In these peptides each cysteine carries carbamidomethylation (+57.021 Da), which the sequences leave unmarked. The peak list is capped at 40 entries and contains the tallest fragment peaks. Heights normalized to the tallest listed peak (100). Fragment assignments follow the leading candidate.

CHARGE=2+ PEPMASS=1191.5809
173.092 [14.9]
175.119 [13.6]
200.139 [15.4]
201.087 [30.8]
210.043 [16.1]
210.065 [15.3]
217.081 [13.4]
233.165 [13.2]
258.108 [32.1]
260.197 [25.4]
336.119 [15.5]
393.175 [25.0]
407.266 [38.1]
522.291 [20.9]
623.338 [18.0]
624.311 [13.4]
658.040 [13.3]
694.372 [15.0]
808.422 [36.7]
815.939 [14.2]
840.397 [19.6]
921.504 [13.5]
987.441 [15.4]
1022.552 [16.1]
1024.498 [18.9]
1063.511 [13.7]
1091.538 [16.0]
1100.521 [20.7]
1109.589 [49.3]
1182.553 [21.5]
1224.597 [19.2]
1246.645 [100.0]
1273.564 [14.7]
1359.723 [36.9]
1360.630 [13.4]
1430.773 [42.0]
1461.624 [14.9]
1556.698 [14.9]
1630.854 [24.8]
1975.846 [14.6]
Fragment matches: y2 = 260.20, y3 = 407.27, y4 = 522.29, y5 = 623.34, y6 = 694.37, y7 = 808.42, y8 = 921.50, y9 = 1022.55, y10 = 1109.59, y11 = 1246.65, y12 = 1359.72, y13 = 1430.77, y15 = 1630.85, y15++ = 815.94, y20++ = 1091.54, b2 = 201.09, b3 = 258.11, b12 = 1273.56, b14 = 1461.62, b15-H2O = 1556.70, a2 = 173.09, parent-H2O++ = 1182.55, internal DT = 217.08, internal GYD = 336.12
Potential peptides:
1) AEGYDTDSLAIHSTINATDFIK - secure, 99%
PTMs: none; Molecular formula: C104H160N26O38; Monoisotopic mass: 2381.1387 Da; Error: +3.6 ppm; Backbone bonds with an ion: 15 of 21; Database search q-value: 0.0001; Protein match: Putative rRNA methyltransferase (CELE_H06I04.3, Q9N5N9); Location: 243-264; Taxon: Caenorhabditis elegans; Order taken from the database: A1-E2, Y4-D7, S8-L9, I21-K22

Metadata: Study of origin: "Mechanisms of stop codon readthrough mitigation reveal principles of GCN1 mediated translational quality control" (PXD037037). The study's record names Caenorhabditis elegans and Homo sapiens. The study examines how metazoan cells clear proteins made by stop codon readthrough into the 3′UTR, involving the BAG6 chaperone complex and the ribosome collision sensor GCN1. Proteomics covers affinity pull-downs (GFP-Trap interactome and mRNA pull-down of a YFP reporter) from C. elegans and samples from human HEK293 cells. Proteins were subjected to digestion with trypsin. These are HCD spectra acquired on Q Exactive HF.